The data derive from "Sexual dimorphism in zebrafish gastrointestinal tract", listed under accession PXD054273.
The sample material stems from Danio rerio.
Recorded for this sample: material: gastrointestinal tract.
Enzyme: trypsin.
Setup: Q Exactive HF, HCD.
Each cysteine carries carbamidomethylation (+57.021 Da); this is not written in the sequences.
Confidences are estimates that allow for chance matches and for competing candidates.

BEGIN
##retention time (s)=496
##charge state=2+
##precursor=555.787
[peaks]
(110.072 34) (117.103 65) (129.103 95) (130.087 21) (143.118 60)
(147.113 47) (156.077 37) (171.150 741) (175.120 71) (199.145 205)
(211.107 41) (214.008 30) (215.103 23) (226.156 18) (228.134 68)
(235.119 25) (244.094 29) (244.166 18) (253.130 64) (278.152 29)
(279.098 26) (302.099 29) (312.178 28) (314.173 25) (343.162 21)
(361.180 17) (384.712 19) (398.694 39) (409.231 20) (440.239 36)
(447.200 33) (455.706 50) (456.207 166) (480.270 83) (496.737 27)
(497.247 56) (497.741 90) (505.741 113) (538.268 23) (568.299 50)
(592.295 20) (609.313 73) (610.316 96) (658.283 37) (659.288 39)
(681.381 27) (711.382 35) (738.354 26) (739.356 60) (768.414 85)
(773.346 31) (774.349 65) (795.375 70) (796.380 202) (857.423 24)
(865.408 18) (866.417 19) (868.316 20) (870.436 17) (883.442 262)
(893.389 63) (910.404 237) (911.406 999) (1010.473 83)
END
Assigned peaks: 175.12 (y(1) +R) | 312.18 (y(2) +H) | 440.24 (y(3) +Q) | 568.30 (y(4) +Q) | 681.38 (y(5) +L) | 768.41 (y(6) +S) | 384.71 (y(6)^2) | 883.44 (y(7) +D) | 228.13 (b(2) +VQ) | 343.16 (b(3) +D) | 866.42 (y(7)-NH3) | 497.25 (y(8)-H2O^2) | 497.74 (y(8)-NH3^2) | 211.11 (b(2)-NH3) | 110.07 (H immonium)
Proposed peptide: VQDSLQQHR
P(correct): 0.99
Could also be: none close
Formula: C45H75N17O16; Calculated monoisotopic mass: 1109.5578 Da; Backbone bonds with an ion: 7 of 8; Taxon: Danio rerio; Observed mass: 1109.559 Da; Order not fixed by the main ion series: V1-Q2